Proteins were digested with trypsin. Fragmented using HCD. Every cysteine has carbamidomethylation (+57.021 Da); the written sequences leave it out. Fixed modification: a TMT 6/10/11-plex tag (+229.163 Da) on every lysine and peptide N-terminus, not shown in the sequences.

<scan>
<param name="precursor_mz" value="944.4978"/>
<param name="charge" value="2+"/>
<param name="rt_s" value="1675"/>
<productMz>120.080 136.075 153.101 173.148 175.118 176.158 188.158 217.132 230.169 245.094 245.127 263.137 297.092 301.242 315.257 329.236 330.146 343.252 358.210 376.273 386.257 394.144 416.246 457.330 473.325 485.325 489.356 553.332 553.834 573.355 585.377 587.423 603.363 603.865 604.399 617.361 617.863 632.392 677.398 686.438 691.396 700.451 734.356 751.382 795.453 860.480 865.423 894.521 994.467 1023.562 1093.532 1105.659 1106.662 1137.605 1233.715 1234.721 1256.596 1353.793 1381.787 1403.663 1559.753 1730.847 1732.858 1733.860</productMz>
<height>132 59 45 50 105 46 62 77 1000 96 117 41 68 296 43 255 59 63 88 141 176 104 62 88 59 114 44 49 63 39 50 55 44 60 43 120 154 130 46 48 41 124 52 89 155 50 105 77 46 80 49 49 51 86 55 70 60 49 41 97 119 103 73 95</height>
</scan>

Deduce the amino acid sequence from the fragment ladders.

From precursor m/z 944.4978 and charge 2+, the neutral mass comes to 1886.981 Da.

y series, read from the C-terminus, beginning at water plus a proton (19.018):
y1 175.118: +156.100 = R
y ion 751.382: +576.264 = a stretch that the mass alone does not identify
y ion 865.423: +114.041 = N
y ion 994.467: +129.044 = E
y ion 1093.532: +99.065 = V
y ion 1256.596: +163.064 = Y
y ion 1403.663: +147.067 = F
y ion 1559.753: +156.090 = a gap consistent with R, or G + V
From the last y ion to the intact peptide (MH+): 328.24 = V with the terminal +229.16

b ions read from the N-terminal end; the starting point is a proton (1.007):
b1 329.236: +328.229 = V with the terminal +229.16
b2 386.257: +57.021 = G
b3 485.325: +99.068 = V
b4 632.392: +147.067 = F
b5 795.453: +163.061 = Y
b6 894.521: +99.068 = V
b7 1023.562: +129.041 = E
b8 1137.605: +114.043 = N

Putting the steps together: VGVFYVEN(576.264 Da)R. This is not a full sequence.

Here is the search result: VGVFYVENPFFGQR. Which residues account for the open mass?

- PFFGQ: calculated 576.270, observed 576.264
Its calculated mass is 1886.988 Da, and the precursor gives 1886.981.

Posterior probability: 0.99
What each peak is:
m/z 120.080: F immonium
m/z 136.075: Y immonium
m/z 175.118: y1+
m/z 230.169: cleaved tag
m/z 301.242: a1+
m/z 329.236: b1+
m/z 386.257: b2+
m/z 457.330: a3+
m/z 485.325: b3+
m/z 604.399: a4+
m/z 632.392: b4+
m/z 734.356: y6-NH3+
m/z 751.382: y6+
m/z 795.453: b5+
m/z 865.423: y7+
m/z 894.521: b6+
m/z 994.467: y8+
m/z 1023.562: b7+
m/z 1093.532: y9+
m/z 1137.605: b8+
m/z 1256.596: y10+
m/z 1403.663: y11+
m/z 1559.753: y13+
Another precursor seems to contribute: VPFLVLECPNLK [z=2] - y1+ 376.273, y2+ 489.356, b3+ 573.355, b4+ 686.438, y4+ 700.451, y5+ 860.480